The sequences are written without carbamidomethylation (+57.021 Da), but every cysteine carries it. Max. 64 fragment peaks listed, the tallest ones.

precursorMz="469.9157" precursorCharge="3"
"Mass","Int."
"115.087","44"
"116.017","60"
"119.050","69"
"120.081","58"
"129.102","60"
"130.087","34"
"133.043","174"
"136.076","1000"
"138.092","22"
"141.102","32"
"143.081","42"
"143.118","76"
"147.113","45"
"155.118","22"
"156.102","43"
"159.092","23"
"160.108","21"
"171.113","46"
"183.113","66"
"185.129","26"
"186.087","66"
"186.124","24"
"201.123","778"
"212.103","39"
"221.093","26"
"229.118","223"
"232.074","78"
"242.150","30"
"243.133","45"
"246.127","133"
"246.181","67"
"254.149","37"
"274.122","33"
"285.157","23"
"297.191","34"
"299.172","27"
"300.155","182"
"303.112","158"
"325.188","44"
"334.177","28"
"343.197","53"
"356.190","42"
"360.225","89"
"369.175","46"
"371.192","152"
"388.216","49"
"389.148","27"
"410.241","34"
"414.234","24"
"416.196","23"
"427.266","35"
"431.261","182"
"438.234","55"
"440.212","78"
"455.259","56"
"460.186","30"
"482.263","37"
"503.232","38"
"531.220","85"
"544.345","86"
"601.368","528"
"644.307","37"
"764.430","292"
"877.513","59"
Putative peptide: DLAACIYGLANVK
How sure: very strong
Mods: only the fixed ones
Molecular formula: C62H102N16O19S
Calculated monoisotopic mass: 1406.7228 Da
Intensity explained: 82%
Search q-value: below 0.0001
From protein: Isocitrate dehydrogenase [NADP] (NEMVEDRAFT_v1g205753, A7S2F7)
Neutral mass: 1406.725 Da
Peak identities: y1 147.113; y2 246.181; y3 360.225; y4 431.261; y5 544.345; y6 601.368; y7 764.430; y8 877.513; b2 229.118; b3 300.155; b4 371.192; b5 531.220; b6 644.307; y1-H2O 129.102; y1-NH3 130.087; y3-NH3 343.197; y4-NH3 414.234; a2 201.123; a5 503.232; internal AA-CO 115.087; internal AA 143.081; internal GL-CO 143.118; internal GL 171.113; internal LA 185.129; internal AN 186.087; internal YG 221.093; internal AC 232.074; internal GLA 242.150; internal CI-CO 246.127; internal CI 274.122; internal ANV 285.157; internal LAN 299.172; internal AAC 303.112; internal IYG 334.177; internal GLAN 356.190; internal LAAC 416.196; immonium C(cam) 133.043; immonium Y 136.076

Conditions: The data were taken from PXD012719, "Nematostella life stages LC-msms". Taxonomy: Nematostella vectensis. The digestion used trypsin. Instrument: Q Exactive (fragmentation by HCD).